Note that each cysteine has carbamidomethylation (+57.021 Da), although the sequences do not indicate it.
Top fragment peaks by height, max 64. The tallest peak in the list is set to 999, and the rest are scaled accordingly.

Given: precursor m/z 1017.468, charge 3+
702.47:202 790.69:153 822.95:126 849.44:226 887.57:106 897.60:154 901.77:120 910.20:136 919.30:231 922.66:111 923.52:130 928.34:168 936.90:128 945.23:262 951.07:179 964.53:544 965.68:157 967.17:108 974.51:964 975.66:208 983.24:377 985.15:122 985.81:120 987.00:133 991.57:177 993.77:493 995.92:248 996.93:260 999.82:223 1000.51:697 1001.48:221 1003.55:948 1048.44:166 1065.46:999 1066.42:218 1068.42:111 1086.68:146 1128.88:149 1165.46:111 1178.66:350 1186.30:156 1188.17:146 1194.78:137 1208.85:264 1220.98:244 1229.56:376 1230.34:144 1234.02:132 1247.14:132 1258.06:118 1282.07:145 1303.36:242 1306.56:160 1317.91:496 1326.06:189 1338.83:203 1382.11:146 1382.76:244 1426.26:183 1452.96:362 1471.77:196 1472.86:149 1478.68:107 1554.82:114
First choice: STVSAFSDQYQQETGDQLTDFNK[Carbamyl]GNVK (good, 90%)
Intensity explained: 47%
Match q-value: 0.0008
Species: Bacillus subtilis
Annotation: 702.47 = y6, 790.69 = y14²⁺, 849.44 = y7, 919.30 = y16²⁺, 923.52 = b9, 936.90 = b17²⁺, 964.53 = y8, 965.68 = y8 iso1, 983.24 = y17²⁺, 993.77 = b18²⁺, 1065.46 = y9, 1066.42 = y9 iso1, 1068.42 = b10-H2O, 1086.68 = b10, 1128.88 = y19²⁺, 1178.66 = y10, 1186.30 = y20²⁺, 1229.56 = y21²⁺, 1303.36 = y22²⁺, 1306.56 = y11, 1317.91 = b23²⁺, 1338.83 = y23²⁺, 1382.11 = y24²⁺, 1452.96 = b26²⁺, 1471.77 = b13, 1472.86 = b13 iso1, 1478.68 = y13

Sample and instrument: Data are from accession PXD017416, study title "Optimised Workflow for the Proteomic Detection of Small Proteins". organism=Bacillus subtilis subsp. subtilis str. 168. Conditions of this sample: strain: 168 trp+; material: cells; extract: Lys-C digest; method: LTQ Orbitrap Elite, CID. Note that fragmentation was by CID. Fragments were measured at unit resolution, so match them within 0.5 m/z.